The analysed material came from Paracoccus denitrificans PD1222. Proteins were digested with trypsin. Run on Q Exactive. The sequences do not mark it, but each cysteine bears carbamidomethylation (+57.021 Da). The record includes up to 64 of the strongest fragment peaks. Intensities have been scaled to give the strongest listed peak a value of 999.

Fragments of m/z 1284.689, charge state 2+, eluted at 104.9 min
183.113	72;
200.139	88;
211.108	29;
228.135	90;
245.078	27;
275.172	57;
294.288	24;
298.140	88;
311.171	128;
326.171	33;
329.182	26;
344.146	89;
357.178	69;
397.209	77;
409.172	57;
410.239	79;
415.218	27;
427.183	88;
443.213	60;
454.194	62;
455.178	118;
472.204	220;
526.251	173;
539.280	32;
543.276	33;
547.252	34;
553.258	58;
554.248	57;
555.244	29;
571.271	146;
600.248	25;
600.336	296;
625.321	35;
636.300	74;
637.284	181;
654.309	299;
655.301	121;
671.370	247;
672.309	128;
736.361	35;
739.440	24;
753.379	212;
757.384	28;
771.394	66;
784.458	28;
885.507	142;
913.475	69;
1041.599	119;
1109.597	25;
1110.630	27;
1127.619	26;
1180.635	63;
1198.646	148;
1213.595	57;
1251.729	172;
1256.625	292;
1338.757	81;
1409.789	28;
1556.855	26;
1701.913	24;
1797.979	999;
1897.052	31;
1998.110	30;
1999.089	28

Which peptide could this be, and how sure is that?
QVEDVTVPGSFASPIGVTIAPEVAGK, probability 90%

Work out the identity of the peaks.
y(3) 275.172
y(6) 600.336
y(7) 671.370
y(8) 784.458
y(9) 885.507
y(11) 1041.599
y(13) 1251.729
y(14) 1338.757
y(15) 1409.789
y(16) 1556.855
y(19) 1797.979
y(20) 1897.052
y(21) 1998.110
b(2) 228.135
b(3) 357.178
b(4) 472.204
b(5) 571.271
b(6) 672.309
b(7) 771.394
b(2)-NH3 211.108
b(4)-H2O 454.194
b(4)-NH3 455.178
b(5)-H2O 553.258
b(5)-NH3 554.248
b(6)-H2O 654.309
b(6)-NH3 655.301
b(7)-H2O 753.379
b(12)-NH3 1213.595
a(2) 200.139
a(3) 329.182
a(5) 543.276
int ED 245.078
int APE 298.140
int PEV 326.171
int VED 344.146
int APEV 397.209
int DVTV 415.218
int VEDV 443.213
int PGSFAS 547.252

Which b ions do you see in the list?
b2, b3, b4, b5, b6 and b7.

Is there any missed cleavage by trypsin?
Missed sites: 0.

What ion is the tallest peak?
The peak at m/z 1797.979 belongs to y(19), i.e. the last 19 residues (PGSFASPIGVTIAPEVAGK), charge 1+.